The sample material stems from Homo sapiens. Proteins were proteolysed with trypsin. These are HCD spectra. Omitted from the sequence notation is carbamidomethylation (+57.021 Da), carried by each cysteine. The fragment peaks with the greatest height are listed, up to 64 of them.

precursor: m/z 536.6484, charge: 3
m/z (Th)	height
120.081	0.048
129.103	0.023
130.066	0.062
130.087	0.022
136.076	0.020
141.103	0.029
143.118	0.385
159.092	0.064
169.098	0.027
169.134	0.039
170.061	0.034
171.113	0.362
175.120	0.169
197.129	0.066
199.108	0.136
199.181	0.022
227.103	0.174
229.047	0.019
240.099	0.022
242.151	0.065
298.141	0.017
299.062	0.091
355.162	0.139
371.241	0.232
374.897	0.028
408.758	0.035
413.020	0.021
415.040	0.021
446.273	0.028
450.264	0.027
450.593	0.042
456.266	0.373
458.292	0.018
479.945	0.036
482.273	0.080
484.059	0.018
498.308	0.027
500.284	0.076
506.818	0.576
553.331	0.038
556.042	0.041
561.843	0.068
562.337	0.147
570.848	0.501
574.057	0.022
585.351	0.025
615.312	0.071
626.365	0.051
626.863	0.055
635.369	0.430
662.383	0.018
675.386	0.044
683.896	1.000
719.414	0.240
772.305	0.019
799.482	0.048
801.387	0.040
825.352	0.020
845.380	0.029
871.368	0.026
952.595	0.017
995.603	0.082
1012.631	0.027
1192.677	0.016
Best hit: GLAPEQPVTLRASLR (confident)
Modified residues: none
Molecular formula: C70H122N22O21
Calculated monoisotopic mass: 1606.9155 Da
Observed mass: 1606.923 Da
Peak assignments:
y1+	175.12
y4+	446.27
y7++	408.76
y8++	458.29
y9+	1012.63
y9++	506.82
y10++	570.85
y11++	635.37
y12++	683.90
y12+++	456.27
y13++	719.41
y13+++	479.95
b2+	171.11
b3+	242.15
y5-NH3+	585.35
y7-NH3+	799.48
y9-NH3+	995.60
y9-NH3++	498.31
y10-H2O++	561.84
y10-NH3++	562.34
y11-H2O++	626.37
y12-NH3++	675.39
a2+	143.12
AP-CO internal	141.10
AP internal	169.10
PV-CO internal	169.13
PV internal	197.13
PE-CO internal	199.11
PE internal	227.10
APE internal	298.14
PEQ internal	355.16
TLR internal	371.24
y11-H2O++ 13C	626.86